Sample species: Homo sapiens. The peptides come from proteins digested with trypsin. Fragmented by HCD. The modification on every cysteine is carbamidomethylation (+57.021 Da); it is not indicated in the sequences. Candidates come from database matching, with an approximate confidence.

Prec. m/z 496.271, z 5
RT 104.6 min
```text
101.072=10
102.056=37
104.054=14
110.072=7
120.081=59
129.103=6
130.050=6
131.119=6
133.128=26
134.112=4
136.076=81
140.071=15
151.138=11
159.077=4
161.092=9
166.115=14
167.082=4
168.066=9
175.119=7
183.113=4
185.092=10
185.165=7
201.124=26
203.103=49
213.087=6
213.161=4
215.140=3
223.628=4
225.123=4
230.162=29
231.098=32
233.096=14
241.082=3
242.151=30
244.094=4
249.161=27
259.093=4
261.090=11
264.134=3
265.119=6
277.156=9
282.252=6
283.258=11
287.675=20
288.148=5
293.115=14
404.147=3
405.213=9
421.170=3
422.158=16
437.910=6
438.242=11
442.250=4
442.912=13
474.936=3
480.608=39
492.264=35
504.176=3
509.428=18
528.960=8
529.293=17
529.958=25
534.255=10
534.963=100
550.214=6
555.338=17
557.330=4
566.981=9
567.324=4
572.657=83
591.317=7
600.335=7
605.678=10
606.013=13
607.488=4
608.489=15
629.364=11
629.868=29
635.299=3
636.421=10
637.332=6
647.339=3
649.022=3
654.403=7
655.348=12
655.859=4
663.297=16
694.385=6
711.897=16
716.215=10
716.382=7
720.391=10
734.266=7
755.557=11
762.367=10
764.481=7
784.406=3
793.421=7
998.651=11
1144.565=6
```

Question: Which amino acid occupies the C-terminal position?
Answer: K = lysine.

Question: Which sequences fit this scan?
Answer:
1. IQYEEVLYIQRPIEEDRRK (99%)

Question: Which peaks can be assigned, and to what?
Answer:
230.162 → y3++
287.675 → y4++
442.912 → y10+++
480.608 → y11+++
534.963 → y12+++
572.657 → y13+++
605.678 → y14+++
242.151 → b2
405.213 → b3
534.255 → b4
663.297 → b5
762.367 → b6
129.103 → y1-H2O
591.317 → y9-NH3++
655.348 → y10-NH3++
711.897 → y11-NH3++
793.421 → y12-NH3++
225.123 → b2-NH3
404.147 → YEE-H2O internal
421.170 → QYE internal
422.158 → YEE internal
550.214 → QYEE internal
101.072 → imm Q
102.056 → imm E
136.076 → imm Y
606.013 → y14+++ isotope

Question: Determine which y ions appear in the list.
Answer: y3, y4, y10, y11, y12, y13 and y14.

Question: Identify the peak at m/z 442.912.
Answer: Assignment for m/z 442.912: y10+++, i.e. the last 10 residues (QRPIEEDRRK), charge 3+.

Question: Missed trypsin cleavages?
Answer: Missed cleavage count: 2; located after R17 and R18.